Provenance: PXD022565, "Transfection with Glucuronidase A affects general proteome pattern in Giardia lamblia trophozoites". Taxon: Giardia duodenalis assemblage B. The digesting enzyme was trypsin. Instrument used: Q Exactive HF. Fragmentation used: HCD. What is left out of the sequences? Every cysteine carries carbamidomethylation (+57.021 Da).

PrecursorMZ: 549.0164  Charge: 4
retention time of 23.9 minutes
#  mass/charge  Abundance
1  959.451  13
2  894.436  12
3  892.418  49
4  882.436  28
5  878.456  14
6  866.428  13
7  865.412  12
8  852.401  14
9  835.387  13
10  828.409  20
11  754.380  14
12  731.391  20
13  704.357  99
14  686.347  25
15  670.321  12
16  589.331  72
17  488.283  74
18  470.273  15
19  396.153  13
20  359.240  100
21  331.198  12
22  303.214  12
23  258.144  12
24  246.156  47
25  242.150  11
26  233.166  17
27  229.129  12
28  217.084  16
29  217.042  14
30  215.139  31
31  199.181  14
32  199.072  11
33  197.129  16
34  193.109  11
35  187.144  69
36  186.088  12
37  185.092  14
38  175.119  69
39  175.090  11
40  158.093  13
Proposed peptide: QTNSEKDKEIQGMDTELAR [90%]
Elemental formula: C88H149N27O36S
Theoretical neutral mass: 2192.0379 Da
Precursor error: -0.7 ppm
Intensity explained: 62%
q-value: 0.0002
Fragment ions: y1 at 175.119; y2 at 246.156; y3 at 359.240; y4 at 488.283; y5 at 589.331; y6 at 704.357; y8 at 892.418; y1-NH3 at 158.093; y2-NH3 at 229.129; y4-H2O at 470.273; y6-H2O at 686.347; b6-H2O at 670.321; internal QG at 186.088; internal SE-H2O at 199.072; internal SE at 217.084; internal IQ at 242.150; internal EK at 258.144